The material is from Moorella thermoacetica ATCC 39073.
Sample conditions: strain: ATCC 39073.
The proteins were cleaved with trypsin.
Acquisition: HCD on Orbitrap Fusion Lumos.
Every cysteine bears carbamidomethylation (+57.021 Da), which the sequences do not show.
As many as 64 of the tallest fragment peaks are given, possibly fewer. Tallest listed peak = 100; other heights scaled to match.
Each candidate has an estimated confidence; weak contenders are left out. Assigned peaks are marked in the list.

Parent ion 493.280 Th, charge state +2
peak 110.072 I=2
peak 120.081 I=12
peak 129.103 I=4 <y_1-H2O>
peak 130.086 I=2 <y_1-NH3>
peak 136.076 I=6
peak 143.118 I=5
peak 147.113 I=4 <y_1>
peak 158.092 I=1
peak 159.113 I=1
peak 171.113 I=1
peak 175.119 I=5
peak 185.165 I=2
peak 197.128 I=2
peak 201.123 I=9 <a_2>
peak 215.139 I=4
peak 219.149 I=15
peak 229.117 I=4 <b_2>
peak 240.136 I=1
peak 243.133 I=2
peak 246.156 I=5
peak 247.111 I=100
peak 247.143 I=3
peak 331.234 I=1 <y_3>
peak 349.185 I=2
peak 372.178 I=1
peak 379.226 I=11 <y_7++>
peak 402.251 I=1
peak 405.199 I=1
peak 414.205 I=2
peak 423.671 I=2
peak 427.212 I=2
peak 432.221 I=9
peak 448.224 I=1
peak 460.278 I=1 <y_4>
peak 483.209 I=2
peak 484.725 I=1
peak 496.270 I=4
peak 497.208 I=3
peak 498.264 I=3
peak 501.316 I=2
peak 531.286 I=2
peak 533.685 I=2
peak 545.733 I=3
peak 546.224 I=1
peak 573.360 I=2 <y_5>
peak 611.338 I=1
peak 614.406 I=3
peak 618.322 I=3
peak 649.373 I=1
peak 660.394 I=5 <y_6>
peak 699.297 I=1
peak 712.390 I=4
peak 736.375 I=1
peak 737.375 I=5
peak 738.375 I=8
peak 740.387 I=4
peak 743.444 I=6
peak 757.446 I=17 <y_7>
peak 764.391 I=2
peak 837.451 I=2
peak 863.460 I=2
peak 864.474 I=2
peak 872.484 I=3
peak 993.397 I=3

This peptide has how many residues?
A total of 9 residues.

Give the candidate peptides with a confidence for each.
VEPSLEALK
Estimated probability: 0.90
Runners-up: n/a
Likely co-fragmented peptide: IEELVLNR (2+, m/z 493.29): y_1 175.119, b_2 243.133, b_3 372.178, y_4 501.316, y_6 743.444, y_7 872.484